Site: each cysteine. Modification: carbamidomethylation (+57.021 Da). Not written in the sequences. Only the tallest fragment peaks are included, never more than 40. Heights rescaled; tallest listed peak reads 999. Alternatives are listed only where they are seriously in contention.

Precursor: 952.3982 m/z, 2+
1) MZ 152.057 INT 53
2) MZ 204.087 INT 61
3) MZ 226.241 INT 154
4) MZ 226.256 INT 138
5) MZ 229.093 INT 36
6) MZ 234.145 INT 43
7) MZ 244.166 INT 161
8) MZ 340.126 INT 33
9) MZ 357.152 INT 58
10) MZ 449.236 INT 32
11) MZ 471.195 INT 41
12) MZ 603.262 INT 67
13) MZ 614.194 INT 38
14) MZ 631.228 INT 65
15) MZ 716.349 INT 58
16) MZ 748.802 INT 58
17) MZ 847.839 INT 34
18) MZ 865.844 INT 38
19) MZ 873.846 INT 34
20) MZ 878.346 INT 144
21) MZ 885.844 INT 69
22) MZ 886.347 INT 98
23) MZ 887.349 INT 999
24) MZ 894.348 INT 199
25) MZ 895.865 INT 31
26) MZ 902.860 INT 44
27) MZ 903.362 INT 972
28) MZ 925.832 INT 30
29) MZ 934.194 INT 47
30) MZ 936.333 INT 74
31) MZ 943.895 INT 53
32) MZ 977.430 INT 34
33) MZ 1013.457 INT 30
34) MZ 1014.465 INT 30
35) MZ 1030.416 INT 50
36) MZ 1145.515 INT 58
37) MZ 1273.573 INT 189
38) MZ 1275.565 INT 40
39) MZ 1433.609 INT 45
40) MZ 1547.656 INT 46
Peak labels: y2 (244.17) | y5 (603.26) | y6 (716.35) | y11 (1273.57) | y12 (1433.61) | y13 (1547.66) | b2 (229.09) | b3 (357.15) | b4 (471.20) | b5 (631.23) | b3-NH3 (340.13) | b5-NH3 (614.19) | parent-NH3++ (943.90)
Potential peptides:
- NNQNCPNCSVIEDDPK | high
PTMs: only the fixed ones
Theoretical neutral mass: 1902.7836 Da
Precursor mass error: -0.9 ppm
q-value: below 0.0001
Measured neutral mass: 1902.782 Da
Order not fixed by the main ion series: P6-V10, E12-D14, P15-K16

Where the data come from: Sample source (organism): Arabidopsis thaliana. Sample conditions: strain: Col-0; genotype: wild type; material: shoot; treatment: abscisic acid (ABA); dose: 50 µM; time: 90 min; extract: phosphopeptide enrichment (HAMMOC). Protease used: trypsin. Note that the data were acquired on Q Exactive with HCD fragmentation.